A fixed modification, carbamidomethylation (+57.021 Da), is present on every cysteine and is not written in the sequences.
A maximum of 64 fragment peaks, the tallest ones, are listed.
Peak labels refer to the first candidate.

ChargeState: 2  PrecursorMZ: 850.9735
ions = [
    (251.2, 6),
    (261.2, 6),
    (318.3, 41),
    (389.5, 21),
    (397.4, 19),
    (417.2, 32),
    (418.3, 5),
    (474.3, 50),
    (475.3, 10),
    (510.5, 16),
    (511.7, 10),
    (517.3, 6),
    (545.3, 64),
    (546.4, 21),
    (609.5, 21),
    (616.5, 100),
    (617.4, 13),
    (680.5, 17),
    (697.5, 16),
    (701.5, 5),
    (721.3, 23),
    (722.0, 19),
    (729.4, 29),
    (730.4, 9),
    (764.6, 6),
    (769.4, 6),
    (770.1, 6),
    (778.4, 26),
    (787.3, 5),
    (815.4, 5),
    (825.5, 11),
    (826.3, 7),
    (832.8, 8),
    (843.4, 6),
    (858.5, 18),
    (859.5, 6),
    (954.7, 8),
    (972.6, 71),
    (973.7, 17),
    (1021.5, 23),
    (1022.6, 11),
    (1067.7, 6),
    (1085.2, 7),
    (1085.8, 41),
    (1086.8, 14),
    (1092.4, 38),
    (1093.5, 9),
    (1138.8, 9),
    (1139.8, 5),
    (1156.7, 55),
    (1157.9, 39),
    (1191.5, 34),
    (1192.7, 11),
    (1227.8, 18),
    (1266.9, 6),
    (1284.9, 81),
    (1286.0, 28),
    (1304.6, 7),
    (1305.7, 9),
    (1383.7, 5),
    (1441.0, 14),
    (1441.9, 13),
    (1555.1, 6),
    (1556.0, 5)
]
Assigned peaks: none made
Suggested sequence: unassigned

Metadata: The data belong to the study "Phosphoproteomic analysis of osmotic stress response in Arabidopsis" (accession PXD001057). The sample comes from Arabidopsis thaliana. Sample details: strain: Columbia-0; genotype: wild type; time: 10 d growth, 5 min treatment; medium: modified Murashige and Skoog liquid medium with 1% sucrose; extract: soluble fraction, phosphopeptides enriched by TiO2; fraction: SCX fraction 5. Instrument of acquisition: LTQ Orbitrap. Expect fragment mass errors of up to 0.5 m/z.